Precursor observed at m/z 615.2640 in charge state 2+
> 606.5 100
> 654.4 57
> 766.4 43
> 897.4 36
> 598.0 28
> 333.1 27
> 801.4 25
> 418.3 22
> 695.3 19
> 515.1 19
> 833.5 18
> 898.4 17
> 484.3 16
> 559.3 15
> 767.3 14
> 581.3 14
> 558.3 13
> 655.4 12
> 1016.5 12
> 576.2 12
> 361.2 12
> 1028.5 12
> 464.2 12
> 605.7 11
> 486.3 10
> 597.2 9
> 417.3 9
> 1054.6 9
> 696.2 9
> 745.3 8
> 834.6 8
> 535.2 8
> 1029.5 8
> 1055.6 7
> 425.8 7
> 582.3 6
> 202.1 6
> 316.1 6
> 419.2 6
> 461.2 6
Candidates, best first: {"NSMMANYGWR": "very high"}
Precursor mass error: +1.4 ppm
Share of listed intensity explained: 59%
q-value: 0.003
From protein: Sema domain-containing protein (GIV87, Q5GAC9)
Species: Grouper iridovirus
Measured neutral mass: 1228.513 Da
Residues whose order the peaks leave open: W9-R10
Assigned peaks: [(202.1, "b2"), (316.1, "b3-NH3"), (333.1, "b3"), (361.2, "y2"), (418.3, "y3"), (419.2, "y3 M+1"), (464.2, "b4"), (515.1, "y8^2"), (535.2, "b5"), (558.3, "y9^2"), (581.3, "y4"), (582.3, "y4 M+1"), (606.5, "p-H2O^2"), (695.3, "y5"), (696.2, "y5 M+1"), (766.4, "y6"), (767.3, "y6 M+1"), (897.4, "y7"), (898.4, "y7 M+1"), (1028.5, "y8"), (1029.5, "y8 M+1")]

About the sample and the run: Taxonomy: Grouper iridovirus. Grouper kidney cells infected with GIV (MOI 0.1, 24 h); supernatant filtered through 0.1 µm, concentrated on 3 kDa centrifugal filters, trypsin digested; label-free LC-MS/MS on LTQ Orbitrap Velos. Experimental condition: strain: grouper kidney (GK) cell line; material: culture supernatant (secretome); treatment: Grouper iridovirus infection; dose: MOI 0.1; time: 24 hours post infection; extract: 0.1 µm filtered, 3 kDa concentrated supernatant proteins. Proteins were cut into peptides with trypsin. The instrument was LTQ Orbitrap Velos, and the fragmentation method was CID. Low-resolution MS/MS; allow 0.5 m/z on fragment masses.